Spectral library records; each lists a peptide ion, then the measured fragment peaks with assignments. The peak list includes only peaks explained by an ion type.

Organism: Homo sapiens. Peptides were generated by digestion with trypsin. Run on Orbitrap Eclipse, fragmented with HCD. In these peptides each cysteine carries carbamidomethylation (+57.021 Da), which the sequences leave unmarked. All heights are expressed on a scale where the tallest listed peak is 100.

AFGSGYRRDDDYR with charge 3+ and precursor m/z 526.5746
120.08	19	imm(F)
136.08	5	imm(Y)
175.12	5	y1
191.12	30	a2
219.11	7	b2
276.14	2	b3
321.16	3	y2-NH3
338.18	99	y2
448.23	2	b8 2+
453.21	8	y3
453.87	2	y11 3+
502.90	11	y12 3+
505.74	10	b9 2+
520.57	6	prec-H2O 3+
520.91	7	prec-H2O 3+ 13C
563.26	16	b10 2+
568.24	5	y4
599.76	3	y9-NH3 2+
611.76	2	b11-H2O 2+
612.26	2	b11-NH3 2+
620.77	100	b11 2+
643.28	5	y10-NH3 2+
671.30	6	y11-H2O 2+
671.79	38	y11-NH3 2+
680.30	14	y11 2+
683.26	1	y5
702.30	1	b12 2+
702.81	1	b12 2+ 13C
739.35	1	b7
744.84	2	y12-H2O 2+
745.33	8	y12-NH3 2+
753.84	3	y12 2+
Confidence: 0.99

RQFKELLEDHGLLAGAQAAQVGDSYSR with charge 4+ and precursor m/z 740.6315
110.07	5	imm(H)
120.08	4	imm(F)
136.08	18	imm(Y)
143.08	4	int AA
175.12	13	y1
200.10	17	int AQ
262.15	29	y2
512.25	21	y4
550.98	6	b14 3+
569.98	11	b15 3+
593.67	18	b16 3+
636.35	37	b17 3+
660.03	15	b18 3+
677.36	12	b11 2+
684.30	100	y6
733.90	17	b12 2+
783.37	53	y7
790.44	24	b13 2+
825.96	21	b14 2+
854.47	25	b15 2+
889.99	48	b16 2+
911.43	37	y8
954.02	36	b17 2+
982.47	17	y9
989.54	27	b18 2+
1025.06	23	b19 2+
1053.50	11	y10
1089.09	11	b20 2+
Confidence: 0.99

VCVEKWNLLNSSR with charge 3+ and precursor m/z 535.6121
133.04	7	imm(C(cam))
159.09	27	imm(W)
175.12	9	y1
260.11	56	b2
262.15	9	y2
349.18	25	y3
359.18	8	b3
446.20	13	y4-NH3
458.72	7	b7 2+
463.23	100	y4
559.31	36	y9 2+
576.31	91	y5
614.83	9	y10-H2O 2+
623.83	20	y10 2+
664.85	11	y11-NH3 2+
673.37	47	y11 2+
689.40	32	y6
753.38	69	y12 2+
803.44	50	y7
916.44	14	b7
989.52	74	y8
1029.53	11	b8
1117.61	18	y9
1246.66	15	y10
Confidence: 0.99

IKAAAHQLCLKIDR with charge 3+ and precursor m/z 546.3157
110.07	3	imm(H)
175.12	10	y1
242.19	4	b2
351.18	6	int AAAH
403.23	5	y3
465.92	6	y12 3+
466.26	8	y12 3+ 13C
508.62	26	y13 3+
514.78	4	y8-NH3 2+
531.32	6	y4
591.82	21	y9 2+
627.34	11	y10 2+
644.42	5	y5
662.86	21	y11 2+
689.87	7	y12-NH3 2+
690.37	9	y12-NH3 2+ 13C
698.38	100	y12 2+
762.43	16	y13 2+
804.45	12	y6
917.53	17	y7
1045.58	9	y8
Confidence: 0.99